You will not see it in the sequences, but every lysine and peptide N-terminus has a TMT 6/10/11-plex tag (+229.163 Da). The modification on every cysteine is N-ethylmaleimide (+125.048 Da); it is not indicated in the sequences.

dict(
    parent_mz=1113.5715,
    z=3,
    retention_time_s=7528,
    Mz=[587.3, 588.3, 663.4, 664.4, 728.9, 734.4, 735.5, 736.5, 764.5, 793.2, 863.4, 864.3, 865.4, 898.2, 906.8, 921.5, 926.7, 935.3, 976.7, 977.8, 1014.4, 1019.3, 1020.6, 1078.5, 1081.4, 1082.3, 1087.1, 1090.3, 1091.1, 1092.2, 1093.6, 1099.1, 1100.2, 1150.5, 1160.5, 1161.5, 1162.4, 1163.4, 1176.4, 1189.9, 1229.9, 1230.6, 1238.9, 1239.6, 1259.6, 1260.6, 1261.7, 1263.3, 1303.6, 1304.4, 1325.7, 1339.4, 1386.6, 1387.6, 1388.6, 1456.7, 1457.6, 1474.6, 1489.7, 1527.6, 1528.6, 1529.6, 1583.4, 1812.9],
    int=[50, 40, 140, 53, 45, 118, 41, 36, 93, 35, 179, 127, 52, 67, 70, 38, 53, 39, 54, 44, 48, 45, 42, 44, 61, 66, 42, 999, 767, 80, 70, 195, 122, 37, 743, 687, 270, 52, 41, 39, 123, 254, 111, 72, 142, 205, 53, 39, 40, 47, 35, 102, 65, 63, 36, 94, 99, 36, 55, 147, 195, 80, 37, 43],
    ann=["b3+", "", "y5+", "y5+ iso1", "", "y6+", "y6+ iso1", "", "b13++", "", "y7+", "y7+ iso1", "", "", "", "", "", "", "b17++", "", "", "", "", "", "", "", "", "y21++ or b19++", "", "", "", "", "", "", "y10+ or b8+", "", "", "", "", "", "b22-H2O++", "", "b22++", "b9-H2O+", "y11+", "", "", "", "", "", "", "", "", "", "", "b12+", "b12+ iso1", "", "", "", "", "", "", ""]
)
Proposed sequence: EEVPEEAFPGAAAPLLTQVPTVEAPEMMR, probability 90%
Mods: only the fixed ones; Precursor mass error: +4.5 ppm; Source protein: Bcl-2-like protein 13 (Bcl2l13, P59017); Protein positions: 310-338; Precursor neutral mass: 3337.693 Da; Stretches of unproven order: E1-V3, P4-A12, P14-T17, V19-V22, P25-R29

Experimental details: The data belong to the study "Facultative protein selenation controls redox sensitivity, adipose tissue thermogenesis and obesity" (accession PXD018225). The sample derives from Mus musculus. Cleaved with trypsin. Setup: LTQ Orbitrap Velos, CID. Fragment m/z values are accurate only to about 0.5.